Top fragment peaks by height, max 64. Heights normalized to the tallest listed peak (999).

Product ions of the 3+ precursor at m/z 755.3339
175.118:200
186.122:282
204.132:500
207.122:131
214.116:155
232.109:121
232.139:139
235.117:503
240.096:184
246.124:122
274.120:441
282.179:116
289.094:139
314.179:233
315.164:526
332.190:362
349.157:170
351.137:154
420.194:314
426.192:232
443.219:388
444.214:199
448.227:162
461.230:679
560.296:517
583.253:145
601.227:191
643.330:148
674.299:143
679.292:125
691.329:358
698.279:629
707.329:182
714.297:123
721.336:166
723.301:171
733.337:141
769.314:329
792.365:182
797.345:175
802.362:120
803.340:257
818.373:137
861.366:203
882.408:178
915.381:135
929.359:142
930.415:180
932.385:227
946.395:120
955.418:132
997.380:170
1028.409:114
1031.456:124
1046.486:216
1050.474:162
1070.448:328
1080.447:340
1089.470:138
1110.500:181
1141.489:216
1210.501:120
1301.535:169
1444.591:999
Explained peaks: 204.132 is y2 +GK, 332.190 is y3 +Q, 461.230 is y4 +E, 560.296 is y5 +V, 707.329 is y6 +M(ox), 946.395 is y16++, 274.120 is b2 +IC(cam), 721.336 is b6, 792.365 is b7 +A, 1070.448 is b9 +YD, 1141.489 is b10 +A, 1301.535 is b11 +C(cam), 186.122 is y2-H2O, 314.179 is y3-H2O, 315.164 is y3-NH3, 443.219 is y4-H2O, 643.330 is y6-CH4SO, 818.373 is y7-NH3, 246.124 is a2, 349.157 is int(PHN), 420.194 is int(PHNA), 448.227 is int(VPHN), 583.253 is int(PHNAY), 698.279 is int(PHNAYD)
Best match: IC(cam)VPHNAYDAC(cam)QQM(ox)VEQGK
Confidence: 0.99
Other candidates: none in contention
Modified residues: carbamidomethylation on C2, carbamidomethylation on C11 and oxidation on M14 | Formula: C93H146N28O32S3 | Mass error: -0.9 ppm | Share of listed intensity explained: 47% | Bonds covered: 12 of 18 | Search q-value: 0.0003 | Precursor neutral mass: 2262.980 Da | Residues whose order the peaks leave open: I1-C2, P4-N6, Y8-D9, G18-K19

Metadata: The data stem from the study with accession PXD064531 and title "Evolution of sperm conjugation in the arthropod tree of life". Experimental condition: organism: Cuerna striata; material: spermatostyles (pooled from several males); extract: SDS-PAGE gel slice, in-gel tryptic digest; fraction: gel slice 3. Cleaved with trypsin. Data acquired on Orbitrap Fusion Lumos.